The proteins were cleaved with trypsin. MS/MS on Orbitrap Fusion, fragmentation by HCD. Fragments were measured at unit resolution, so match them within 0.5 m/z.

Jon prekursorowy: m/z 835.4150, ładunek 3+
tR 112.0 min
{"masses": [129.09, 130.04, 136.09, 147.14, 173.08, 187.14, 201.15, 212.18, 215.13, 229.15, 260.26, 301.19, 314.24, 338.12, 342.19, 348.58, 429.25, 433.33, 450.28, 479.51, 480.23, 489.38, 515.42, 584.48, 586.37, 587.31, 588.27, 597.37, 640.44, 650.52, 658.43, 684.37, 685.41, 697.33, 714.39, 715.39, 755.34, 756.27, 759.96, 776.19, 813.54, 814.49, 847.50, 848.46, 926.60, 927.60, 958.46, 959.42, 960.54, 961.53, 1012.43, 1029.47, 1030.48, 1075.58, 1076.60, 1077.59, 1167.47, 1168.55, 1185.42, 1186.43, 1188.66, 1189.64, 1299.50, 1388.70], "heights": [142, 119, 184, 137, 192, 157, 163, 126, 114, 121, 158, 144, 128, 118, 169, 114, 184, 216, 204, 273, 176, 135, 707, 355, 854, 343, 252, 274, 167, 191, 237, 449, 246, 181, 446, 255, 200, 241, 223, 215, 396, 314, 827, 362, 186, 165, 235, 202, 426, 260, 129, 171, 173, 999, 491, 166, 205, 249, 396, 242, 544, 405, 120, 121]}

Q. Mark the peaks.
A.
- 147.14: y1 +K
- 260.26: y2 +L
- 450.28: y3 +W[+3.9949]
- 597.37: y4 +F
- 684.37: y5 +S
- 847.50: y6 +Y
- 960.54: y7 +I
- 1075.58: y8 +D
- 1188.66: y9 +L
- 1388.70: y11 +SL
- 173.08: b2 +AT
- 301.19: b4 +GA
- 658.43: b7 +TQQ
- 958.46: b10 +DAN
- 1029.47: b11 +A
- 515.42: b11 2+
- 129.09: y1-H2O
- 433.33: y3-NH3
- 212.18: b3-H2O
- 755.34: b8-H2O
- 756.27: b8-NH3
- 1012.43: b11-NH3
- 136.09: Y immonium
- 685.41: y5 isotope
- 848.46: y6 isotope
- 961.53: y7 isotope
- 1076.60: y8 isotope
- 1189.64: y9 isotope

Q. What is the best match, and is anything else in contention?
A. ATGATQQDANASSLLDIYSFW[+3.9949]LK
Match probability: 90%
Alternative assignments: none close

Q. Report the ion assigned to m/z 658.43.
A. Peak m/z 658.43 -> b7: the first 7 residues (ATGATQQ), charge 1+.